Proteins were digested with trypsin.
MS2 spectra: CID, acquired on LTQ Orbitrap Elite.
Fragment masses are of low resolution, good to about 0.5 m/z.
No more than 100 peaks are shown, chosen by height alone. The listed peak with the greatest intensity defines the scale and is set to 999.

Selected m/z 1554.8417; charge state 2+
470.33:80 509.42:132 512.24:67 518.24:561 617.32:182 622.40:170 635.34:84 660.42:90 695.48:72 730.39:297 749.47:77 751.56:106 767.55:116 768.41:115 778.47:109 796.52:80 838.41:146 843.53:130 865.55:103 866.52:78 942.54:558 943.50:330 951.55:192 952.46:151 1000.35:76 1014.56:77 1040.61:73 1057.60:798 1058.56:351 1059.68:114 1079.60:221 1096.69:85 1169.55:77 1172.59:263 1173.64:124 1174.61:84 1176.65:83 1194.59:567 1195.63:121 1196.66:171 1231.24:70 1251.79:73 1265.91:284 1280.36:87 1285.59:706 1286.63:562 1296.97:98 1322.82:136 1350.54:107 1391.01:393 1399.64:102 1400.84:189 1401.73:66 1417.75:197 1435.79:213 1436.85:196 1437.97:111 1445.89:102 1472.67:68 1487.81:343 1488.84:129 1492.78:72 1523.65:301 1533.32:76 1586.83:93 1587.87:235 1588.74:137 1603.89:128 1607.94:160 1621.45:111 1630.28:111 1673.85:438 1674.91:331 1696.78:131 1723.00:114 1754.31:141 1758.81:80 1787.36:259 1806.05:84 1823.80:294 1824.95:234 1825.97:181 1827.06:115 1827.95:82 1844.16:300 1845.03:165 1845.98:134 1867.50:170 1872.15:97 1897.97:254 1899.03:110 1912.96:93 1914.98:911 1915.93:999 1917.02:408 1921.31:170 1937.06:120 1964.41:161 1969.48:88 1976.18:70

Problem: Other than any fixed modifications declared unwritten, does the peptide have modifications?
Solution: No modifications to list.

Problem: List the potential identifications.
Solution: SIEPLKVALQDAGLSVSDIDDVILVGGQTR [high, 99%]

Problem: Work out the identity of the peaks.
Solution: a5 (512.24), y5 (518.24), y6 (617.32), y7 (730.39), b7-H2O (749.47), b7 (767.55), b8 (838.41), y8 (843.53), y9 (942.54), y9 13C (943.50), b9 (951.55), y10-NH3 (1040.61), y10 (1057.60), y10 13C (1058.56), b10 (1079.60), y11 (1172.59), y11 13C (1173.64), b11-H2O (1176.65), b11 (1194.59), b11 13C (1195.63), y12 (1285.59), y12 13C (1286.63), b13 (1322.82), y13 (1400.84), y13 13C (1401.73), b14-H2O (1417.75), b14 (1435.79), b14 13C (1436.85), y14 (1487.81), y14 13C (1488.84), y15 (1586.83), b16-H2O (1603.89), y16 (1673.85), y16 13C (1674.91), b18 (1823.80), b18 13C (1824.95), y18 (1844.16), y18 13C (1845.03), y19-NH3 (1897.97), y19-NH3 13C (1899.03), y19 (1914.98), y19 13C (1915.93), b19 (1937.06)

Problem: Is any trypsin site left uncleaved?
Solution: The enzyme failed to cut after K6, giving a count of 1.

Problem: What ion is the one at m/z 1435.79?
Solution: Assignment for m/z 1435.79: b14, i.e. the first 14 residues (SIEPLKVALQDAGL), charge 1+.

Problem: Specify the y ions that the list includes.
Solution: y5, y6, y7, y8, y9, y10, y11, y12, y13, y14, y15, y16, y18 and y19.